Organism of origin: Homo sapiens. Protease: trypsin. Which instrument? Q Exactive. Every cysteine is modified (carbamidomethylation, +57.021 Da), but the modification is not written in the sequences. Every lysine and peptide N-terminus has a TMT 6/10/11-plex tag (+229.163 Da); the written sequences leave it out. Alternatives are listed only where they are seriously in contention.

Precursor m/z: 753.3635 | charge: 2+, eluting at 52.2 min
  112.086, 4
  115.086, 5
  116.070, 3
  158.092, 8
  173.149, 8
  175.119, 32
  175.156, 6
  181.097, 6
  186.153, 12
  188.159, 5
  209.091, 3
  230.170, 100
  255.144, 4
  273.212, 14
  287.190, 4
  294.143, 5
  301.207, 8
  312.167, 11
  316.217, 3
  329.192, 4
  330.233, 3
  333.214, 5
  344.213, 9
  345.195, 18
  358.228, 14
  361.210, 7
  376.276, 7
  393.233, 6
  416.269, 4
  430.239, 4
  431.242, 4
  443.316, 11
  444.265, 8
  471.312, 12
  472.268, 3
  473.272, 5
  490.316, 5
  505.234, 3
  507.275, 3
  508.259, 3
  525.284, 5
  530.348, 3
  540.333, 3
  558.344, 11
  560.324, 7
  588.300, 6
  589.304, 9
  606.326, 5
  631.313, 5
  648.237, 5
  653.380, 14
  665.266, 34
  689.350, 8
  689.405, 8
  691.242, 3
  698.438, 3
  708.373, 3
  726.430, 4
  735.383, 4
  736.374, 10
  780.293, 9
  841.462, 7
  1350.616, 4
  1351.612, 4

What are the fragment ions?
175.119 is y1+, 505.234 is y4+, 665.266 is y5+, 780.293 is y6+, 301.207 is b1+, 358.228 is b2+, 471.312 is b3+, 558.344 is b4+, 726.430 is b6+, 841.462 is b7+, 158.092 is y1-NH3+, 648.237 is y5-NH3+, 540.333 is b4-H2O+, 273.212 is a1+, 330.233 is a2+, 443.316 is a3+, 530.348 is a4+, 698.438 is a6+, 112.086 is Imm-R-NH3, 230.170 is intact tag

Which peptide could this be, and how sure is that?
AGLSPAN[Deamidated]CQSDR
Confidence: 99%
Close rivals: none

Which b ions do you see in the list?
b1, b2, b3, b4, b6 and b7.